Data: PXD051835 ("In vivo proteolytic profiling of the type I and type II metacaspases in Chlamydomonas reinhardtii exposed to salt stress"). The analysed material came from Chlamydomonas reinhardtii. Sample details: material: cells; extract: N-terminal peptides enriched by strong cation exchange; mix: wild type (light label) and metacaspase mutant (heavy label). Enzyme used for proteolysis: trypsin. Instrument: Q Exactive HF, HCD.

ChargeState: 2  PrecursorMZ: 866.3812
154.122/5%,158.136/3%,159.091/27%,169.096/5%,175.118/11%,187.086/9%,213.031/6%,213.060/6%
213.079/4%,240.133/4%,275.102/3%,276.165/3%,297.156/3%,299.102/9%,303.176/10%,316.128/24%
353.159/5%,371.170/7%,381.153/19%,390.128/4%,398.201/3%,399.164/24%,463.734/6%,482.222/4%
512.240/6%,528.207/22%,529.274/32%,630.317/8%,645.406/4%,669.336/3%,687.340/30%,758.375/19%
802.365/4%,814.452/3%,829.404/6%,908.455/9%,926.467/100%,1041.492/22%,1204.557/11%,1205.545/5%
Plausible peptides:
#1 (-17.03)-QTWEYDPAAGTPEQR, probability 99%
Elemental formula: C76H106N20O27
Intensity explained: 83%
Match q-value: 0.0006
Protein's organism: Chlamydomonas reinhardtii
Observed mass: 1730.748 Da
Matched peaks: y9 (926.467) | y4 (529.274) | y6 (687.340) | Imm-W (159.091) | int. WE (316.128) | b3 (399.164) | y10 (1041.492) | b4 (528.207) | y7 (758.375) | b3-H2O (381.153) | y11 (1204.557) | y1 (175.118) | y2 (303.176) | y9-H2O (908.455) | y5 (630.317) | a3 (371.170) | y9++ (463.734) | y4-NH3 (512.240) | int. PA (169.096) | int. PAA (240.133) | int. PAAGT (398.201) | int. PAAG (297.156)